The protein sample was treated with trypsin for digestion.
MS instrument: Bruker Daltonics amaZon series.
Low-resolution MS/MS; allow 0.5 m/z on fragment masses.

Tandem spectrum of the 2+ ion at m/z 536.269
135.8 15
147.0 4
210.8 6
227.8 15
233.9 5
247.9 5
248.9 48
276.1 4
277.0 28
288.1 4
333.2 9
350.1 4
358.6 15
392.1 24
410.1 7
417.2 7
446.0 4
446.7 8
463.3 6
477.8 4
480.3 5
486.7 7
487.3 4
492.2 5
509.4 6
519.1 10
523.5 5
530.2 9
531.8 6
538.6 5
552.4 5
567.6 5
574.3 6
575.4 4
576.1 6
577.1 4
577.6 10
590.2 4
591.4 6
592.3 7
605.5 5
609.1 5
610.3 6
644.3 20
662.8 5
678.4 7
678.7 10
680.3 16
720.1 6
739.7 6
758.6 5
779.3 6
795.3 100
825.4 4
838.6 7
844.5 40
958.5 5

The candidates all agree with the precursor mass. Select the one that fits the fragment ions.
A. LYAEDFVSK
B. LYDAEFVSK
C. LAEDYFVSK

Which one? B, LYDAEFVSK. Tally of matched b and y ions: 10 for A, 14 for B and 9 for C.

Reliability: 99%
Fragment annotation: imm(Y) = 135.8 | y1 = 147.0 | a2 = 248.9 | b2 = 277.0 | y3 = 333.2 | b3 = 392.1 | y4 = 480.3 | b5-H2O = 574.3 | y5-H2O = 591.4 | y6 = 680.3 | y7 = 795.3 | y8 = 958.5